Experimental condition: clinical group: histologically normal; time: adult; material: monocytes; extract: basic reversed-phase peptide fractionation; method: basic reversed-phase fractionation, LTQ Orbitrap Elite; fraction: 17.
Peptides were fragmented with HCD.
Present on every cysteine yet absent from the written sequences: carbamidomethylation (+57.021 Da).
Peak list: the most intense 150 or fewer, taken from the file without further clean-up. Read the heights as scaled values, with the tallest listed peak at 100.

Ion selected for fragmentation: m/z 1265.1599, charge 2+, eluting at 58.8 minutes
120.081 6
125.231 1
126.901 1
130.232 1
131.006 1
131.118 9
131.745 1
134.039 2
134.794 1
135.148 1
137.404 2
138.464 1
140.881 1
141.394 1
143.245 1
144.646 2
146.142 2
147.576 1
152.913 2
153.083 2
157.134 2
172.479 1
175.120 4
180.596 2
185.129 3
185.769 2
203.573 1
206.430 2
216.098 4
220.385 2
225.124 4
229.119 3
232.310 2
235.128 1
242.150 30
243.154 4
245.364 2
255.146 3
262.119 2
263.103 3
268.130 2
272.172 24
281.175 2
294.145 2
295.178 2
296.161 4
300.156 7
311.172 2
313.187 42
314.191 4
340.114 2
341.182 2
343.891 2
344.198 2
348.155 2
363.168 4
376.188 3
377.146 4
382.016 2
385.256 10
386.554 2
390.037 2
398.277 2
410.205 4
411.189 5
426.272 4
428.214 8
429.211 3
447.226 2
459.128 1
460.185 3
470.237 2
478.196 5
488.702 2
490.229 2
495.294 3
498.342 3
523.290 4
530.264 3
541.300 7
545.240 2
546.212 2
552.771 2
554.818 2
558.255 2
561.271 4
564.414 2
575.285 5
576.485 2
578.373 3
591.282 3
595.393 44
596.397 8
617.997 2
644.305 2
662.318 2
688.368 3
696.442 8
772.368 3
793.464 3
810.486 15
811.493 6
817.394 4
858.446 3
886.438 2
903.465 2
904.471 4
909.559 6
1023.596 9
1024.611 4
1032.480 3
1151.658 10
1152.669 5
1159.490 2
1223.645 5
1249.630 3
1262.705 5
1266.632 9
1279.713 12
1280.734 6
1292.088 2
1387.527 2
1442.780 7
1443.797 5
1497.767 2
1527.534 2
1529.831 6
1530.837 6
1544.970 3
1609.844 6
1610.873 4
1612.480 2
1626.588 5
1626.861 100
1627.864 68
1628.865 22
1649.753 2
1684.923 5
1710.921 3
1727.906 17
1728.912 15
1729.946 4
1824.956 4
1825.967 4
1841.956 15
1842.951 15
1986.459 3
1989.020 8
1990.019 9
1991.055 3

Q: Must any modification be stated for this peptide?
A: None to report.

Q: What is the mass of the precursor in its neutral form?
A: 2528.305 Da, where the mass equals 2 times (m/z − 1.00728).

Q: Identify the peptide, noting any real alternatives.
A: LQALDFNTPSYQQNVNTPILPR
Probability: 99%

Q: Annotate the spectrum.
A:
120.081 F immonium
157.134 internal AL-CO
175.120 y1
185.129 internal AL
216.098 internal NT
225.124 b2-NH3
229.119 internal LD
242.150 b2
243.154 b2 iso1
255.146 y2-NH3
262.119 internal FN
263.103 internal DF
272.172 y2
295.178 b3-H2O
296.161 b3-NH3
300.156 internal ALD
313.187 b3
314.191 b3 iso1
348.155 internal PSY
363.168 internal FNT
376.188 internal LDF
377.146 internal DFN
385.256 y3
398.277 a4
426.272 b4
428.214 internal QALD
429.211 internal NVNT
447.226 internal ALDF
470.237 internal QQNV
478.196 internal DFNT
490.229 internal LDFN
498.342 y4
523.290 b5-H2O
541.300 b5
578.373 y5-NH3
595.393 y5
596.397 y5 iso1
688.368 b6
696.442 y6
793.464 y7-NH3
810.486 y7
811.493 y7 iso1
886.438 b8-NH3
903.465 b8
909.559 y8
1023.596 y9
1151.658 y10
1152.669 y10 iso1
1279.713 y11
1442.780 y12
1609.844 y14-NH3
1626.861 y14
1627.864 y14 iso1
1628.865 y14 iso2
1727.906 y15
1728.912 y15 iso1
1841.956 y16
1842.951 y16 iso1
1989.020 y17
1990.019 y17 iso1